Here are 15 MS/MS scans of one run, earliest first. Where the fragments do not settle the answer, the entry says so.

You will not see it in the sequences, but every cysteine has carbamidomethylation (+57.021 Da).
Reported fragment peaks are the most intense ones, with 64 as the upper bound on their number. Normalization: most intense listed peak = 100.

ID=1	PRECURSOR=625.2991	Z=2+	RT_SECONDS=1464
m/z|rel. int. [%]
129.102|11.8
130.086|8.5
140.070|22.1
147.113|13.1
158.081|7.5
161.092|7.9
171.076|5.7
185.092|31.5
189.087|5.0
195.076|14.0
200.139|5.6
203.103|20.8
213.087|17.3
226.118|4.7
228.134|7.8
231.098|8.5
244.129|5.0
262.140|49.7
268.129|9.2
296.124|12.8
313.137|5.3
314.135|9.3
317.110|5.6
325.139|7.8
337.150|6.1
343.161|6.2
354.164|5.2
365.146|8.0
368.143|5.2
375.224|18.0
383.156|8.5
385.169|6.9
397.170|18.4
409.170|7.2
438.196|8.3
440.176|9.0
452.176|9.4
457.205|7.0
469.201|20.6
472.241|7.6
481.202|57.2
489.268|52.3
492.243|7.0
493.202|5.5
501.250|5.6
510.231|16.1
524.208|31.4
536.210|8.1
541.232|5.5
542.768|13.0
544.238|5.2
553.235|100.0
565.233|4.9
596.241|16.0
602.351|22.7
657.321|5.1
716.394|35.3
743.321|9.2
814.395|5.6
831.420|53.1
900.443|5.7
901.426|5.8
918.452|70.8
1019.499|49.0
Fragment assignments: -
Sequence: no peptide assigned
Precursor neutral mass: 1248.584 Da

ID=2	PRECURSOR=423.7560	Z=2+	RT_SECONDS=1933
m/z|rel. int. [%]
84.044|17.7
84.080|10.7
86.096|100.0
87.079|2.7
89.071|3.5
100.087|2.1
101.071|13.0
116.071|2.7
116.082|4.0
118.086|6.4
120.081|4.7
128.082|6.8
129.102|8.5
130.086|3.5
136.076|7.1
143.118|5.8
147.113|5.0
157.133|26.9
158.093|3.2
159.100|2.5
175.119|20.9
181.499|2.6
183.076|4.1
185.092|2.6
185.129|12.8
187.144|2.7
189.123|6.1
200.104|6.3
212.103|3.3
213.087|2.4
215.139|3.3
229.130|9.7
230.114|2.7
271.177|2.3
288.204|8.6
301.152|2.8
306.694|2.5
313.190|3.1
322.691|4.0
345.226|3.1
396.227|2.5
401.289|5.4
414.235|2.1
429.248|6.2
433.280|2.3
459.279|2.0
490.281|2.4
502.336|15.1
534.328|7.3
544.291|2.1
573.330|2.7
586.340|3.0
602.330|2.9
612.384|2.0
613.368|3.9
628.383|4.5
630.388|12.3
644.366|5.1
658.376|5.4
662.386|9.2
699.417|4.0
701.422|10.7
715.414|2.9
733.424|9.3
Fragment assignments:
147.113	y1 +K
433.280	y4 +KAS
230.114	b2 +TQ
414.235	b4 +LA
613.368	b6 +KA
129.102	y1-H2O
130.086	y1-NH3
212.103	b2-H2O
213.087	b2-NH3
396.227	b4-H2O
271.177	internal-AKA
313.190	internal-QLA
84.044	Q-NH3 immonium
84.080	K-NH3 immonium
86.096	L/I immonium
101.071	Q immonium
Sequence: TQLAKASK
Confidence in the match: long shot, 35%
Other candidates: ITGSSLIR, long shot, 30%; anything else, long shot, 35%
Different peptides fit this precursor.
Precursor neutral mass: 845.497 Da

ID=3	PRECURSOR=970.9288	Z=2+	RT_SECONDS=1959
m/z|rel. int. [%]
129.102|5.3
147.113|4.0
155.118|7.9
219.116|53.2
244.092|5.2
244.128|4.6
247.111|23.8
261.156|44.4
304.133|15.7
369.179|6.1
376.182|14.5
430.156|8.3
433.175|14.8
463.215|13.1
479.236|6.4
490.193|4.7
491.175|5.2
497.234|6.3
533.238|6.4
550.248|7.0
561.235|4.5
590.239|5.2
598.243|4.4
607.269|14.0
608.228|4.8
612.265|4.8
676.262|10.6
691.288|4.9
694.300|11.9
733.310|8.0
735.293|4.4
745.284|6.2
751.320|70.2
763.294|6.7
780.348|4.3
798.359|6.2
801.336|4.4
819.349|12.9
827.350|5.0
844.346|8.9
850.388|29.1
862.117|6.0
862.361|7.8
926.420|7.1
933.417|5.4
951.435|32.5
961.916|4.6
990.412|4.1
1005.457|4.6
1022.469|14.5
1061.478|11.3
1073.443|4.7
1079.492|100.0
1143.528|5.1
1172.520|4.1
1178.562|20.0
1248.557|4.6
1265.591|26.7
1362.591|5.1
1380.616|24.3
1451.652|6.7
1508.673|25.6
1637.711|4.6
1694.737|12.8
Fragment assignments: -
Sequence: unassigned
Precursor neutral mass: 1939.843 Da

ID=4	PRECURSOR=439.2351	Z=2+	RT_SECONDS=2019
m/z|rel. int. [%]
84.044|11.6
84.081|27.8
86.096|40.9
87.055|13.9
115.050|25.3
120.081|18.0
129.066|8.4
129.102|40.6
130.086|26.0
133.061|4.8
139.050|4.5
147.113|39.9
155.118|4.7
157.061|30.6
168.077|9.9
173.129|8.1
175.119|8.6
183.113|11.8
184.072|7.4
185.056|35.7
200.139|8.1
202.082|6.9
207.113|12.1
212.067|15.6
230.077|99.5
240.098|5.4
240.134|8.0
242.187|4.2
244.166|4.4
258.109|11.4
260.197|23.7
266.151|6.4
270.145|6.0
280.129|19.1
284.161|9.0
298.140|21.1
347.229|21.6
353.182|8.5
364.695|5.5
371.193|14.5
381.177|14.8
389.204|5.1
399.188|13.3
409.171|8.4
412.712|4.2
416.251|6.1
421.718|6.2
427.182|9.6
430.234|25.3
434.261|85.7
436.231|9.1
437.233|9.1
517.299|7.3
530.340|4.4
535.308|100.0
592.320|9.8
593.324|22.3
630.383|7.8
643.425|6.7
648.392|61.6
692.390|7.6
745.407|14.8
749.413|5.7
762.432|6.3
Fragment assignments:
147.113	y1 +K
347.229	y3 +LS
434.261	y4 +S
129.102	y1-H2O
130.086	y1-NH3
416.251	y4-H2O
745.407	y7-H2O
298.140	b3-NH3
427.182	b4-NH3
87.055	a1
200.139	a2
430.234	precursor-H2O 2+
84.044	E-H2O immonium
84.081	K-NH3 immonium
86.096	L/I immonium
Sequence: NISESLSK
Confidence in the match: long shot, 35%
Other candidates: anything else, likely, 65%
Precursor neutral mass: 876.456 Da

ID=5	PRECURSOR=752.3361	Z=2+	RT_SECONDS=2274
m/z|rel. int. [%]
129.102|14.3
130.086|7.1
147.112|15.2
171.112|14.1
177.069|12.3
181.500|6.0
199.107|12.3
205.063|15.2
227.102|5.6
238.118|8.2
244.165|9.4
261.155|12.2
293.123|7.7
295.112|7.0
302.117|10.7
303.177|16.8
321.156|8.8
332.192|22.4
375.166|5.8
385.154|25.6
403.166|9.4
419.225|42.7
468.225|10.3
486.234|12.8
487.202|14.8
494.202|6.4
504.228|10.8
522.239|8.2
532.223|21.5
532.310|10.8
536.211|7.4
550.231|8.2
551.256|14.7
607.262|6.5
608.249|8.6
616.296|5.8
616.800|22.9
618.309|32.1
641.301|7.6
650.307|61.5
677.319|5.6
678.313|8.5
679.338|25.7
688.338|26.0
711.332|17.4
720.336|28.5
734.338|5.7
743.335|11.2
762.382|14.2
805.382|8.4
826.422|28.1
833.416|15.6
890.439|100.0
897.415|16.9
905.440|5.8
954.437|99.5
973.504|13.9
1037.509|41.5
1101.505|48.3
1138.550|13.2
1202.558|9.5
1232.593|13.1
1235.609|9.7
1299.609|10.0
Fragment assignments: -
Sequence: unidentified
Precursor neutral mass: 1502.658 Da

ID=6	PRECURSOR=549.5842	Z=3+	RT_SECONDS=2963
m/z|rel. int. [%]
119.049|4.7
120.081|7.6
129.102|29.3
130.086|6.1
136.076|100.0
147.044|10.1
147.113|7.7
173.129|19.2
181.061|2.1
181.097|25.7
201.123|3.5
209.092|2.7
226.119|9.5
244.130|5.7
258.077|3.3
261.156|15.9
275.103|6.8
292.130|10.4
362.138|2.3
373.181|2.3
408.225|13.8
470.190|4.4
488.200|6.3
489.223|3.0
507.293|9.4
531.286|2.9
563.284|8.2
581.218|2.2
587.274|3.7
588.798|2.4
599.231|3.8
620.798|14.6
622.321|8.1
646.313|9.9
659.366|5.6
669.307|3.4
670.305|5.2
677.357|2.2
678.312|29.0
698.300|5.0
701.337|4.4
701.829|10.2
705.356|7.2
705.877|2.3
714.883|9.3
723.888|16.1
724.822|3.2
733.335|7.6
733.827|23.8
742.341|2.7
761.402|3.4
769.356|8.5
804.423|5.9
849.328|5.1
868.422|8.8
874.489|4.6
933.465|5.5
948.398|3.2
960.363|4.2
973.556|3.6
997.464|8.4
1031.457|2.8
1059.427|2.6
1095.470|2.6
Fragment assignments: -
Sequence: unidentified
Precursor neutral mass: 1645.731 Da

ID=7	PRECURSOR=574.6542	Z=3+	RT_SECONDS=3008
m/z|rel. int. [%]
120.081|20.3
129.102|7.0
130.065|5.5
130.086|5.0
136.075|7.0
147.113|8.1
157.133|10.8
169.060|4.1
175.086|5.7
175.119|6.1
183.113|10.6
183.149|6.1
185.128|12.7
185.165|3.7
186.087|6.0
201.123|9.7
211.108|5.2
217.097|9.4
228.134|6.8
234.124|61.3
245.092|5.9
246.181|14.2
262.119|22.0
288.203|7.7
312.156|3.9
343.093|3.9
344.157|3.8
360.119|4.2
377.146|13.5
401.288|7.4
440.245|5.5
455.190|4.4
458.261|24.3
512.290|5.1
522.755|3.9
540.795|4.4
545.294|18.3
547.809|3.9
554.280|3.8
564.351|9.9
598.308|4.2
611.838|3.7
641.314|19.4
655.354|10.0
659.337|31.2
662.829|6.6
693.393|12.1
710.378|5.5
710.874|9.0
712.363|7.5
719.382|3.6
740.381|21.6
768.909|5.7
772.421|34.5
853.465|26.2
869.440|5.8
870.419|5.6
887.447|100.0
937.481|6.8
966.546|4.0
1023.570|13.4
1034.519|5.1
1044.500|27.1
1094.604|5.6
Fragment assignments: -
Sequence: no peptide assigned
Precursor neutral mass: 1720.941 Da
A peptide near this m/z would explain some peaks: NFDLNSPDVK (2+, m/z 574.78): y1 147.113, y2 246.181, b2 262.119, b3 377.146, y4 458.261, y5 545.294, y6 659.337, y7 772.421, y8 887.447, y9 1034.519

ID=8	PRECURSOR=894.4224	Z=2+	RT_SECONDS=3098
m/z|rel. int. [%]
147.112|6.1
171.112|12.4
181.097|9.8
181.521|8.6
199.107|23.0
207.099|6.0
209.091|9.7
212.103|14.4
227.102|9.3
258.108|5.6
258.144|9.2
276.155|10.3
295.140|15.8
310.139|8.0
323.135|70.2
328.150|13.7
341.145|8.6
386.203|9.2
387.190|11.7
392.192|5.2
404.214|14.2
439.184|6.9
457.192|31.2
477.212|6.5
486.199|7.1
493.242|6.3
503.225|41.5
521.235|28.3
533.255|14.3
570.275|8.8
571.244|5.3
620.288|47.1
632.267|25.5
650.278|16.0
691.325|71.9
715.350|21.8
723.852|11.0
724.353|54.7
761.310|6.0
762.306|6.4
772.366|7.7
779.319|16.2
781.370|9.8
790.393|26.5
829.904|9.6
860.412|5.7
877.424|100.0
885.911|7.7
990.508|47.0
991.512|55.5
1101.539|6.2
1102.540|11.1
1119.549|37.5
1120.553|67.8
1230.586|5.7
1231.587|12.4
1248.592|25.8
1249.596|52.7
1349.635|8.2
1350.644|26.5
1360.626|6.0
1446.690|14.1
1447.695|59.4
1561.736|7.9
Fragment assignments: -
Sequence: none found
Precursor neutral mass: 1786.830 Da
A peptide near this m/z would explain some peaks: EPNPTEEISVASEQEK (2+, m/z 893.92): y1 147.112, b2 227.102, y2 276.155, b3 341.145, y3 404.214, y4 533.255, y5 620.288, y6 691.325, y7 790.393, y8 877.424, y9 990.508, y10 1119.549, y11 1248.592, y12 1349.635, y13 1446.690

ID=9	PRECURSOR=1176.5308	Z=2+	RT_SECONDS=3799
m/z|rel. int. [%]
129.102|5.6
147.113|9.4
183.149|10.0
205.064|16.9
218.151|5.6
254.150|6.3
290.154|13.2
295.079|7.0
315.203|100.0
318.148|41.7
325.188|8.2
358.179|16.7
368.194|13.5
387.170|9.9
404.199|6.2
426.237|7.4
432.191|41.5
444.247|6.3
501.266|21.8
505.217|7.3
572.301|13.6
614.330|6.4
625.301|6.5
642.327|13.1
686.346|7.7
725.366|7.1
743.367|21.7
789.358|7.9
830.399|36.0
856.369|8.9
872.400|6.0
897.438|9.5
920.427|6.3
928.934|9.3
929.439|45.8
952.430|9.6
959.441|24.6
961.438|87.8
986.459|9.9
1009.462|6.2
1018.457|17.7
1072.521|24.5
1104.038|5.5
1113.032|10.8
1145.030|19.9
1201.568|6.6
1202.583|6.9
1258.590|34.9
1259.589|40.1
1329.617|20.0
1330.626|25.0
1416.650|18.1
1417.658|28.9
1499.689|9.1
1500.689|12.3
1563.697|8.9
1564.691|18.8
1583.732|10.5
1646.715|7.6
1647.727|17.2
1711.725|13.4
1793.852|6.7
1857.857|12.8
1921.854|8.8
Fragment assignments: -
Sequence: not identified
Precursor neutral mass: 2351.047 Da

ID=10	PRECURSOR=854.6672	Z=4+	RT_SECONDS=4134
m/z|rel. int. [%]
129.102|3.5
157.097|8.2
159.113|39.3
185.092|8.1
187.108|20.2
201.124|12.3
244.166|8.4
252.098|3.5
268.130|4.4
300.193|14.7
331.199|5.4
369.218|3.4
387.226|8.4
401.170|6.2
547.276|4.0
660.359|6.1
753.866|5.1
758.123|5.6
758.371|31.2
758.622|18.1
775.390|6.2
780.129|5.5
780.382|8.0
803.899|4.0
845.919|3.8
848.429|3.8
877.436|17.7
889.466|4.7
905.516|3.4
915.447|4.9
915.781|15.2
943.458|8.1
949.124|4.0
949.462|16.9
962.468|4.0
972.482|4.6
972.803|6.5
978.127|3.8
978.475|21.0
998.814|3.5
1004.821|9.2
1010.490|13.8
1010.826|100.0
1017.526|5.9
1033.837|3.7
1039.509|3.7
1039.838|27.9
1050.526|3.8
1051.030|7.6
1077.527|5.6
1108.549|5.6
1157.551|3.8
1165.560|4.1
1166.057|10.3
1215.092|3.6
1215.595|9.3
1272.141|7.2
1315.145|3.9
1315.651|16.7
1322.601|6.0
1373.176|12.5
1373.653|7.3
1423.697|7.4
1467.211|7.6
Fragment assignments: -
Sequence: no confident match
Precursor neutral mass: 3414.640 Da

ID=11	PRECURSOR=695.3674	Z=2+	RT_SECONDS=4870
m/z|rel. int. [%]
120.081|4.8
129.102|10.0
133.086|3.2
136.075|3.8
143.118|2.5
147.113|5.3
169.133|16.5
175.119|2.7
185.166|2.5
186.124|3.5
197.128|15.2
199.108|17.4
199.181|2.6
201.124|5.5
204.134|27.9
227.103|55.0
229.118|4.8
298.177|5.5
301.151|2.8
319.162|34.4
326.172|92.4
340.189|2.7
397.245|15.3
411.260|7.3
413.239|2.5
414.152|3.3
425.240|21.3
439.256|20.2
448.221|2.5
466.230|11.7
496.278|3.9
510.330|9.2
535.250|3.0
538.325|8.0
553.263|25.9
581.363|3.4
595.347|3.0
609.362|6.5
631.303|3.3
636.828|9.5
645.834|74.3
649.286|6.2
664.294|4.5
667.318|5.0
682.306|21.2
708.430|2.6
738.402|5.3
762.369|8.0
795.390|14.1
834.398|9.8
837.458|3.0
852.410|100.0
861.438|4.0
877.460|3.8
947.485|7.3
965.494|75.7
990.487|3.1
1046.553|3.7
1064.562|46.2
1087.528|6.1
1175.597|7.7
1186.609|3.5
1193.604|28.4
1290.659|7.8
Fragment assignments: -
Sequence: none found
Precursor neutral mass: 1388.720 Da

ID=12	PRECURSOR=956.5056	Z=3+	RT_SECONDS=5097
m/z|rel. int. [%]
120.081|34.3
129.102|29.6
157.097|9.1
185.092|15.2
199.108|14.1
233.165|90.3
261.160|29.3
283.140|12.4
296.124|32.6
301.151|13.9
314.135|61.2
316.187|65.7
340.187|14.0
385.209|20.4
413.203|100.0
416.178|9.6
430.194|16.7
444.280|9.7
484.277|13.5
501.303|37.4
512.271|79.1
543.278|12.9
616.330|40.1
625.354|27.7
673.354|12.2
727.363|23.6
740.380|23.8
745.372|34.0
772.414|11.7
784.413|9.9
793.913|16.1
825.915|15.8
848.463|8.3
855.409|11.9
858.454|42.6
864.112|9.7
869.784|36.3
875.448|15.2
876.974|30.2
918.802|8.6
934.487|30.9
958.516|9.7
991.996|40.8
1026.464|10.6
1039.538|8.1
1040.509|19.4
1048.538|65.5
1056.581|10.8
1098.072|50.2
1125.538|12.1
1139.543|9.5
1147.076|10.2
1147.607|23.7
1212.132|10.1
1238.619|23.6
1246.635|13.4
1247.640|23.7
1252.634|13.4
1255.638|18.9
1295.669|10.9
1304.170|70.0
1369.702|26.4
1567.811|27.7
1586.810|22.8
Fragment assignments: -
Sequence: unknown
Precursor neutral mass: 2866.495 Da

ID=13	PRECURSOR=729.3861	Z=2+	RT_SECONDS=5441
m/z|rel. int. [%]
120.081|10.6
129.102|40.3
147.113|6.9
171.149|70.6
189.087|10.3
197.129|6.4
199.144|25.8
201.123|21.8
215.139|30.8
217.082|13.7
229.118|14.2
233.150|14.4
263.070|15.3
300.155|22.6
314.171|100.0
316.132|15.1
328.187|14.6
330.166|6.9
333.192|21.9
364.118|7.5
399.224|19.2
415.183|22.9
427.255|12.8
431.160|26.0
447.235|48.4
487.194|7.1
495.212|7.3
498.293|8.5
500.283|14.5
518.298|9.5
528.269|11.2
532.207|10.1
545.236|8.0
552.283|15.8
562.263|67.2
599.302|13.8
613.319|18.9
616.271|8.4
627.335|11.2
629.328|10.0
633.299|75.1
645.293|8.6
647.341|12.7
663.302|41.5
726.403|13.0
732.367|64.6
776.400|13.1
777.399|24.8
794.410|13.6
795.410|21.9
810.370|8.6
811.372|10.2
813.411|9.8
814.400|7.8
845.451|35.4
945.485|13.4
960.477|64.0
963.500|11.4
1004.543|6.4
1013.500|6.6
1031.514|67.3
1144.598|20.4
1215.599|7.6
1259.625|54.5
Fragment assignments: -
Sequence: none found
Precursor neutral mass: 1456.758 Da
A peptide near this m/z would explain some peaks: EIKFEFPAM(+15.99)DTL (2+, m/z 728.86): y2 233.150, y4 495.212, b4 518.298, b5 647.341, y6 663.302, b6 794.410, y7 810.370

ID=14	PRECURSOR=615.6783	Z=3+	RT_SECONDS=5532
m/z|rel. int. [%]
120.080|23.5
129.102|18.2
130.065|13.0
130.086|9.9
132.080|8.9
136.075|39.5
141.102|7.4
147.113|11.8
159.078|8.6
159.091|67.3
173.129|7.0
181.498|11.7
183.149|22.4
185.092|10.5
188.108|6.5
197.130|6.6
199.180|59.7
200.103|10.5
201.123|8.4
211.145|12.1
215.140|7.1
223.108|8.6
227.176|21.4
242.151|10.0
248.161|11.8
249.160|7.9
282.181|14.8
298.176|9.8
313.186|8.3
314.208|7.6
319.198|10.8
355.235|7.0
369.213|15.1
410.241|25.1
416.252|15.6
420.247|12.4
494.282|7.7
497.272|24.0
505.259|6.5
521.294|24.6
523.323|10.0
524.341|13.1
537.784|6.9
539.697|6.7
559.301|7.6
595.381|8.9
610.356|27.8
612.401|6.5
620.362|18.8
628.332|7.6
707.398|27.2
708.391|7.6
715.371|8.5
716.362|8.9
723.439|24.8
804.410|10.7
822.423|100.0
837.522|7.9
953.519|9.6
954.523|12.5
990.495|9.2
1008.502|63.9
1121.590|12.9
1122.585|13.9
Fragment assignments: -
Sequence: unassigned
Precursor neutral mass: 1844.013 Da

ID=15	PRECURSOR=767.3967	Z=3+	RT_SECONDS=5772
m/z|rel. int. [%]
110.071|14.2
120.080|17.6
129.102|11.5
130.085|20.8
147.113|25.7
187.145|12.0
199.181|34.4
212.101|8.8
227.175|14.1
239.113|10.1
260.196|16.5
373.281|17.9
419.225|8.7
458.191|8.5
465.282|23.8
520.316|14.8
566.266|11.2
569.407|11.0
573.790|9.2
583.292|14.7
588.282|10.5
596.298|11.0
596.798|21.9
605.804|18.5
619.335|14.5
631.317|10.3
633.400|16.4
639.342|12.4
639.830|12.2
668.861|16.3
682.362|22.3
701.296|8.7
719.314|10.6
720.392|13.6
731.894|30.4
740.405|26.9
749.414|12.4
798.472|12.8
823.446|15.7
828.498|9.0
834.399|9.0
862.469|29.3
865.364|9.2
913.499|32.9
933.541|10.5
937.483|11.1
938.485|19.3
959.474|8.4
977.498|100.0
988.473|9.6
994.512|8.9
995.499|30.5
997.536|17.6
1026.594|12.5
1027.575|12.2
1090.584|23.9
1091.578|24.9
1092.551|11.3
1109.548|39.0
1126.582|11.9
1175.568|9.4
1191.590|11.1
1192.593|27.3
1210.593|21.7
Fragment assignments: -
Sequence: no confident match
Precursor neutral mass: 2299.168 Da
A peptide near this m/z would explain some peaks: IITHPNFNGNTLDNDIM(+15.99)LIK (3+, m/z 767.06): y1 147.113, b2 227.175, y2 260.196, y3 373.281, b4 465.282, y4 520.316, y5 633.400, b7 823.446, y7 862.469, b8 937.483, y8 977.498, b9 994.512, y9 1090.584

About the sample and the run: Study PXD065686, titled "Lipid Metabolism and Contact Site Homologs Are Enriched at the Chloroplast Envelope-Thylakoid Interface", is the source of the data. Organism(s): Lathyrus oleraceus. The sample: material: chloroplast membrane fraction; extract: sucrose gradient membrane fraction, in-gel tryptic digest. The proteins had been digested by trypsin. The mass spectrometer was Orbitrap Eclipse.